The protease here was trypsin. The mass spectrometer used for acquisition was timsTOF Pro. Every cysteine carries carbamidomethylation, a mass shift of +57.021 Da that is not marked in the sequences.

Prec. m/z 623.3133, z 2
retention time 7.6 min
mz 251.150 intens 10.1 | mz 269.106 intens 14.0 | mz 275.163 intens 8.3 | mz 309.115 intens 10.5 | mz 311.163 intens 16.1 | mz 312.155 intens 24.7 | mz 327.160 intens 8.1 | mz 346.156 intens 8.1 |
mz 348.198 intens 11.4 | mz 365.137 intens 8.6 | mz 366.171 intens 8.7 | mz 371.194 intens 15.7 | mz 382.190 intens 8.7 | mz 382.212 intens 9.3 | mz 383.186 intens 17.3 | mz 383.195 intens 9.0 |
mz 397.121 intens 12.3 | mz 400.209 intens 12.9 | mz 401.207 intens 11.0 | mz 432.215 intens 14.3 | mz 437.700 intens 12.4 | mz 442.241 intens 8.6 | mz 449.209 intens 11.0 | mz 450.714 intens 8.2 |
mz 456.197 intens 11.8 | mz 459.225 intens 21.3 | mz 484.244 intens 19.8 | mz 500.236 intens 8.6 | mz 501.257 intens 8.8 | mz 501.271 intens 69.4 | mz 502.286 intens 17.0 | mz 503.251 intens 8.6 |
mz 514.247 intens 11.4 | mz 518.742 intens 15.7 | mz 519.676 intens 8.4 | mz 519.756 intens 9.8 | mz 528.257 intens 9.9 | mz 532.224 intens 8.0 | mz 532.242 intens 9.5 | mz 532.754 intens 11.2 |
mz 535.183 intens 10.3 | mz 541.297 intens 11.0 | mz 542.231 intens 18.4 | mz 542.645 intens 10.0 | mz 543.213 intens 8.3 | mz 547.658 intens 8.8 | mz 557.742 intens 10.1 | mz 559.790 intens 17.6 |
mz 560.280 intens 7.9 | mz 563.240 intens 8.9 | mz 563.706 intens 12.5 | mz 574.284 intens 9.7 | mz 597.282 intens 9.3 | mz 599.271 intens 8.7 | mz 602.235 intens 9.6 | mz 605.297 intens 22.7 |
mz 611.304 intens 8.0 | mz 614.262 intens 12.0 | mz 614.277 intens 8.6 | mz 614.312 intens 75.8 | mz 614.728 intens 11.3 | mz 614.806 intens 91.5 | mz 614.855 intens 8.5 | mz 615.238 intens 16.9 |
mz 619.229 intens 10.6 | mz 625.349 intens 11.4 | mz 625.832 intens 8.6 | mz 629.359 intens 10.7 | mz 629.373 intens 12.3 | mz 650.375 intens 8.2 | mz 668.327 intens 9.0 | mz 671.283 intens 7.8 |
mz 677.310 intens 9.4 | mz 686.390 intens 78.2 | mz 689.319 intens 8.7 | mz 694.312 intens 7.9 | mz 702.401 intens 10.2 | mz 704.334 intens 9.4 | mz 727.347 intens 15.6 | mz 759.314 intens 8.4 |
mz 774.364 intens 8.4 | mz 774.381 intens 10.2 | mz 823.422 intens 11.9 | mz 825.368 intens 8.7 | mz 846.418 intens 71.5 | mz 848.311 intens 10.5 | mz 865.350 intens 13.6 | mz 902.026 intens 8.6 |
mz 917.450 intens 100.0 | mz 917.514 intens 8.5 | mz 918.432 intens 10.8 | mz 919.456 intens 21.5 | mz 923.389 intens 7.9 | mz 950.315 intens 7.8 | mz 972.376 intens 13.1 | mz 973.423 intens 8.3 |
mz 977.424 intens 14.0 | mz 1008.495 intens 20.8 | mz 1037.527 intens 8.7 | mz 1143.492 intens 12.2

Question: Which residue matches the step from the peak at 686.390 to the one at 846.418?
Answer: The difference is 160.028, which corresponds to cysteine (C) with carbamidomethylation, residue mass 160.031.

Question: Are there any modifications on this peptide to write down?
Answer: Negative.

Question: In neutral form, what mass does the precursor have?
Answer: Mass (neutral) 1244.612 Da, computed as (m/z − 1.00728) × 2.

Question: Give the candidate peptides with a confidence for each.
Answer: QSLACGKPTQR
Assignment confidence: 99%

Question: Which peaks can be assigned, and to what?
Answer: {"311.16": "b3-H2O", "312.16": "b3-NH3", "382.21": "b4-H2O", "383.20": "b4-NH3", "400.21": "b4", "450.71": "y8-NH3++", "459.23": "y8++", "484.24": "y4-NH3", "501.27": "y4", "542.23": "b5-H2O", "543.21": "b5-NH3", "599.27": "b6-H2O", "614.31": "precursor-H2O++", "614.81": "precursor-NH3++", "629.37": "y5", "686.39": "y6", "727.35": "b7-H2O", "846.42": "y7", "917.45": "y8"}

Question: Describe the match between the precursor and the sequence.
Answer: Theoretical m/z = 623.3221, thus error = -14.0 ppm.

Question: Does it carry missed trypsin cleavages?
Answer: Zero missed sites.

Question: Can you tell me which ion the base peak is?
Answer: m/z 917.450, ion y8, the last 8 residues (ACGKPTQR), charge 1+.